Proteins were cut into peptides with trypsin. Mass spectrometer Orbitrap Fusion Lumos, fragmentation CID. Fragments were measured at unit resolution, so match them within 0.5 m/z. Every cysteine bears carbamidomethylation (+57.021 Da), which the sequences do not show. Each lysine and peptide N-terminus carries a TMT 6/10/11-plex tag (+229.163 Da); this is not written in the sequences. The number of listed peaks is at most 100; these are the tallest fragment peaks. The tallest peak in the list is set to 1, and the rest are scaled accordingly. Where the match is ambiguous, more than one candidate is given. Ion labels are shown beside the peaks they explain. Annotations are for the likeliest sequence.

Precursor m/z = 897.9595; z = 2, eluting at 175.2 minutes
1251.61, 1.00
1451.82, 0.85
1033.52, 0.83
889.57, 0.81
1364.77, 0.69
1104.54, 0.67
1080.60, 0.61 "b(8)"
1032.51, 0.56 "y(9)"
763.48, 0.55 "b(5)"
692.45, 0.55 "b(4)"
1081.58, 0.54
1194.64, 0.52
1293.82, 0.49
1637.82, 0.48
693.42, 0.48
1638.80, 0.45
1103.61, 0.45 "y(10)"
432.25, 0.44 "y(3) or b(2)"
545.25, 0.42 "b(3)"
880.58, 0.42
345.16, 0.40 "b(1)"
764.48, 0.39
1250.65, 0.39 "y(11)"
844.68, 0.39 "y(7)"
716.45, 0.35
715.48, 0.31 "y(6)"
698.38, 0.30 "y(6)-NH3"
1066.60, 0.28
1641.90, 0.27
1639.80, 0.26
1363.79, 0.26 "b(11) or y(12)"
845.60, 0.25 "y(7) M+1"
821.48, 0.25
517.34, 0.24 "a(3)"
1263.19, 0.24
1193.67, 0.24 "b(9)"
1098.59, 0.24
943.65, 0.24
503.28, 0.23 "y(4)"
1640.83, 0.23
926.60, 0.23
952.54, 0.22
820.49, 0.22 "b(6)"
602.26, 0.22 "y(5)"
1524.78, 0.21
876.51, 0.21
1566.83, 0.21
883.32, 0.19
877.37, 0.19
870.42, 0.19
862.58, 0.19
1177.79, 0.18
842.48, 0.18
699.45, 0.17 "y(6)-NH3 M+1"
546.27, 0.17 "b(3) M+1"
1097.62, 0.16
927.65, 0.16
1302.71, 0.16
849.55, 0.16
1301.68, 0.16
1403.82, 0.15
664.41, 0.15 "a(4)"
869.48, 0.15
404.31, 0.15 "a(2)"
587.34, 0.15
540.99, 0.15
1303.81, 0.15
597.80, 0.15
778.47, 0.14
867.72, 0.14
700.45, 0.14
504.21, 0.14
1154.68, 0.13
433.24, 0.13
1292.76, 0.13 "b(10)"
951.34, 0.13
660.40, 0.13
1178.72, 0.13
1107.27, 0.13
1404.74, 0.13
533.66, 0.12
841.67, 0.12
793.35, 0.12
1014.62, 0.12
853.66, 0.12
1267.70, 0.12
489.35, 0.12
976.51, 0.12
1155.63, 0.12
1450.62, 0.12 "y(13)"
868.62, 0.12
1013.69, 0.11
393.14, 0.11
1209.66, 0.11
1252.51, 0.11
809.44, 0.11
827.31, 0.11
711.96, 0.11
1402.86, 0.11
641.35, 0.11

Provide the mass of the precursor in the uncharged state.
Neutral mass = 2 × (m/z − 1.00728) = 1793.904 Da.

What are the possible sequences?
DSLFAGMELVACPR
Confidence: 99%

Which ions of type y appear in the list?
y4, y5, y6, y7, y9, y10, y11 and y13.

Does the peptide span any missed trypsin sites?
No site was missed.

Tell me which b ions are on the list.
b1, b3, b4, b5, b6, b8, b9 and b10.